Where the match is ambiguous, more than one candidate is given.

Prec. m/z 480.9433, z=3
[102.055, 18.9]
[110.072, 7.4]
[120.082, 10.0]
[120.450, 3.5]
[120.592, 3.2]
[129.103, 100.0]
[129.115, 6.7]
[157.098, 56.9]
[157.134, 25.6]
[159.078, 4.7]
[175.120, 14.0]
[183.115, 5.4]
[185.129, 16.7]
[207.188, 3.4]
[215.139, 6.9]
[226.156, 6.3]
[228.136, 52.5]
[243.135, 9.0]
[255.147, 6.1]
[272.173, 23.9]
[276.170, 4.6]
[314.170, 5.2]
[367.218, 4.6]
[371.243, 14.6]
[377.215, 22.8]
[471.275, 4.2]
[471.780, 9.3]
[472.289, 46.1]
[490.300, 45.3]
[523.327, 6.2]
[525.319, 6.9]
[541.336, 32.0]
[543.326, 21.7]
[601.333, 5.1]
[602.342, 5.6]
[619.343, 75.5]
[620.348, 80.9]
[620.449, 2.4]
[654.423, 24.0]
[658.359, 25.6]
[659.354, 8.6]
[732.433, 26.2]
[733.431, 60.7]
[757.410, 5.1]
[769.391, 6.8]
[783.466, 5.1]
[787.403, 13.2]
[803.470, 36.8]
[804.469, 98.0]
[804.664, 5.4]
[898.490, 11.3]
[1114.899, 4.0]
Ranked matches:
* KPTTILEDATVPR: 0.99
Mods: none; Molecular formula: C63H109N17O21; Intensity explained: 31%; Bond coverage: 9 of 12; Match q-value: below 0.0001; Order taken from the database: K1-P2, T3-I5
Labelled peaks:
- 102.055: E immonium
- 129.115: R immonium
- 175.120: y1
- 226.156: b2
- 228.136: y4-NH3(2+)
- 255.147: y2-NH3
- 272.173: y2
- 371.243: y3
- 472.289: y4
- 523.327: b5-H2O
- 525.319: y5-H2O
- 541.336: b5
- 543.326: y5
- 654.423: b6
- 658.359: y6
- 769.391: y7-H2O
- 783.466: b7
- 787.403: y7
- 898.490: b8
Probable second peptide in the scan: GVALEITTR [z=2] - b2 157.098, y2 276.170, y3 377.215, y4 490.300, y5 619.343, y6 732.433, y7 803.470

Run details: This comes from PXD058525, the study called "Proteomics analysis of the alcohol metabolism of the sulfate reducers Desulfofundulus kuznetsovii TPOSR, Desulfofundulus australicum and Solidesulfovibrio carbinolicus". Recorded for this sample: material: cells; genotype: wild type; treatment: electron donor: methanol; dose: 20 mM; medium: sulfate basal medium with cobalt and vitamin B12; time: mid-exponential phase. Proteins were digested with trypsin. Acquired on Orbitrap Exploris 480 with HCD.